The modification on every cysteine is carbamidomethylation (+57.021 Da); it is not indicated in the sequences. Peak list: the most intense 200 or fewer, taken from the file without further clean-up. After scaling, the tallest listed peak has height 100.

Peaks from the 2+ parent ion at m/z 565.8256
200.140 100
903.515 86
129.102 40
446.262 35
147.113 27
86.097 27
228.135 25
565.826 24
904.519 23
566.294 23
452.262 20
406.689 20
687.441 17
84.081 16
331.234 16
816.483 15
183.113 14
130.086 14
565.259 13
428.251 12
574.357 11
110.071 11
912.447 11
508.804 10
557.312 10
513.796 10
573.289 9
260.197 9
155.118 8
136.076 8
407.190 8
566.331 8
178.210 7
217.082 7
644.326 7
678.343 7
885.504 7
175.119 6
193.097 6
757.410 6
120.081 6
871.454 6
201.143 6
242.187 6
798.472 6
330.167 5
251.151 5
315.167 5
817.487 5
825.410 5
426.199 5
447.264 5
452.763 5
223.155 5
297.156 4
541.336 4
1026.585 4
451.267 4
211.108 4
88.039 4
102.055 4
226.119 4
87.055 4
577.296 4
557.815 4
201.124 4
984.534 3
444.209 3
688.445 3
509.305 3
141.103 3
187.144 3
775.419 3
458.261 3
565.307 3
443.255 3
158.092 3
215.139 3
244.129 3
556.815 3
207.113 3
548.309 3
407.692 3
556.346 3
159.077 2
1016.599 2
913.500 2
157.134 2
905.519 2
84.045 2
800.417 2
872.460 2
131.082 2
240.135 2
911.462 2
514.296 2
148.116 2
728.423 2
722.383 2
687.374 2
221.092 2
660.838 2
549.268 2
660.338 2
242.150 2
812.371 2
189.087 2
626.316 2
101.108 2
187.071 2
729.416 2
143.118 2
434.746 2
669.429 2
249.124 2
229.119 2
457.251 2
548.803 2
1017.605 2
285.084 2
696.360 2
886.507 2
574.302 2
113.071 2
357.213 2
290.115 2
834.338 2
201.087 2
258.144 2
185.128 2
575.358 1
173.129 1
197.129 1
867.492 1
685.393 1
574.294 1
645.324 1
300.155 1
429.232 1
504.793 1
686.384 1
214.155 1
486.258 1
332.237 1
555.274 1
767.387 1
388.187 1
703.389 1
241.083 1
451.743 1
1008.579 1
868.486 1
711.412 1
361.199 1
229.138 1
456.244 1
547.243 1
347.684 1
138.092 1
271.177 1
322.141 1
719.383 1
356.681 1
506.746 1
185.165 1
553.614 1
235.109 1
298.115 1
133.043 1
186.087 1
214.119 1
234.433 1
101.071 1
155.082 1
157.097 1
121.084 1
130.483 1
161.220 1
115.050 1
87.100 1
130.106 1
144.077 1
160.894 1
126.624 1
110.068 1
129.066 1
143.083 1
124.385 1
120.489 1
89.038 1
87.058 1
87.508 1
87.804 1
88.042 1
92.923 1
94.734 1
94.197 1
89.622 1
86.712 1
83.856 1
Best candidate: NLSELKN[Deamidated]ALK 99%
Precursor mass error: +2.1 ppm | Bonds covered: 9 of 9 | Observed mass: 1129.637 Da
Assignments: 84.045: imm(E-18) | 84.081: imm(K-17) | 86.097: imm(L/I) | 87.055: a1 | 101.108: imm(K) | 102.055: imm(E) | 129.102: y1-18 | 130.086: y1-17 | 130.106: y1-18 M+1 | 147.113: y1 | 148.116: y1 M+1 | 157.134: AL-28 internal | 159.077: N[Deamidated]A-28 internal | 173.129: LS-28 internal | 183.113: LS-18 internal | 185.128: AL internal | 187.071: N[Deamidated]A internal | 189.087: SE-28 internal | 200.140: a2 | 201.124: LS internal | 201.143: a2 M+1 | 211.108: b2-17 | 217.082: SE internal | 228.135: b2 | 229.138: b2 M+1 | 242.187: y2-18 | 244.129: KN[Deamidated] internal | 260.197: y2 | 297.156: b3-18 | 300.155: N[Deamidated]AL internal | 315.167: b3 | 330.167: LSE internal | 331.234: y3 | 332.237: y3 M+1 | 357.213: LKN[Deamidated] internal | 426.199: b4-18 | 428.251: y4-18 | 429.232: y4-17 | 443.255: y8-18^2+ | 444.209: b4 | 446.262: y4 | 447.264: y4 M+1 | 452.262: y8^2+ | 452.763: y8^2+ M+1 | 458.261: SELK internal | 486.258: ELKN[Deamidated] internal | 508.804: y9^2+ | 509.305: y9^2+ M+1 | 556.815: precursor-18^2+ | 565.826: precursor^2+ | 566.331: precursor^2+ M+1 | 574.357: y5 | 575.358: y5 M+1 | 685.393: b6 | 687.441: y6 | 688.445: y6 M+1 | 798.472: y7-18 | 800.417: b7 | 816.483: y7 | 817.487: y7 M+1 | 871.454: b8 | 872.460: b8 M+1 | 885.504: y8-18 | 886.507: y8-18 M+1 | 903.515: y8 | 904.519: y8 M+1 | 905.519: y8 M+2 | 984.534: b9 | 1016.599: y9 | 1017.605: y9 M+1

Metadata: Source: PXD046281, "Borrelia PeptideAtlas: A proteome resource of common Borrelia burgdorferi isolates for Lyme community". The origin of the sample is Borreliella burgdorferi. Sample details: run type: fraction series; strain: B31-5A4; extract: total proteome, high pH reversed-phase fractionation; fraction: fraction 13.